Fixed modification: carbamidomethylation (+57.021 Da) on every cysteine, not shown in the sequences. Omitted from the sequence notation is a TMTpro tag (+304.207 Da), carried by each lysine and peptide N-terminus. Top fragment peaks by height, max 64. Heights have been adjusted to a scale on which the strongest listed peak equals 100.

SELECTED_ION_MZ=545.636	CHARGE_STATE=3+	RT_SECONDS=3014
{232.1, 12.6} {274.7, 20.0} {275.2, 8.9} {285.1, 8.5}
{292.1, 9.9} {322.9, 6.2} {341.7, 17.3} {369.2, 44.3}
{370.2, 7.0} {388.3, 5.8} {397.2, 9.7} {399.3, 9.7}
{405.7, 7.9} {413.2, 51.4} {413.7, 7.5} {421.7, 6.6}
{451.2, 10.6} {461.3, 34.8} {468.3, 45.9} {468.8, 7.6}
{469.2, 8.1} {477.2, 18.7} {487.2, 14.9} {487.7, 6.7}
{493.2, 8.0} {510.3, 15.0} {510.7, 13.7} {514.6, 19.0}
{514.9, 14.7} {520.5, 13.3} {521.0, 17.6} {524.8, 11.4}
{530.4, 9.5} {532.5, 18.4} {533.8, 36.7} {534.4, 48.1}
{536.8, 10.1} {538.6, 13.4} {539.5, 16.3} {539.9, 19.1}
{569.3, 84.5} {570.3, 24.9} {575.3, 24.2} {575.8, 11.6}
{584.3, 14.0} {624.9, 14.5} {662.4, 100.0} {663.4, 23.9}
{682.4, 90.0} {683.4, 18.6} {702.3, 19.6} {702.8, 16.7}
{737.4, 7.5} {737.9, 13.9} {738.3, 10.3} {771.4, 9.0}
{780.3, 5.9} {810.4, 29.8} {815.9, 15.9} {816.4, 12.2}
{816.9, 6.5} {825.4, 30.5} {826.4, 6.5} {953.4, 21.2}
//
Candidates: {"GVSNYQLTVHGR": "99%"}
Modified residues: only the fixed ones
Matched intensity: 65%
Backbone bonds with an ion: 8 of 11
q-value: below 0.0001
Protein match: Putative peptidase (KY5_7738, A0A291QML6)
Protein positions: 178-189
Measured neutral mass: 1633.886 Da
Order taken from the database: G1-V2, S3-N4, G11-R12
Explained peaks: 232.1 y2, 341.7 y6++, 369.2 y3, 370.2 y3 iso1, 405.7 y7++, 413.2 b5++, 451.2 y4-NH3, 461.3 b2, 468.3 y4, 477.2 b6++, 487.2 y8++, 524.8 b7-H2O++, 533.8 b7++, 539.9 precursor-H2O+++, 569.3 y5, 570.3 y5 iso1, 575.3 b8-H2O++, 584.3 b8++, 624.9 b9-H2O++, 662.4 b4, 663.4 b4 iso1, 682.4 y6, 683.4 y6 iso1, 702.3 b10++, 810.4 y7, 825.4 b5, 826.4 b5 iso1, 953.4 b6

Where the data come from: Source organism: Streptomyces formicae. Experimental condition: material: whole-cell biomass; medium: SFM agar; time: 5 days growth. The enzyme used for digestion was trypsin. Fragmentation by CID; spectra measured on Orbitrap Eclipse. The fragment scans are low resolution (about ±0.5 m/z).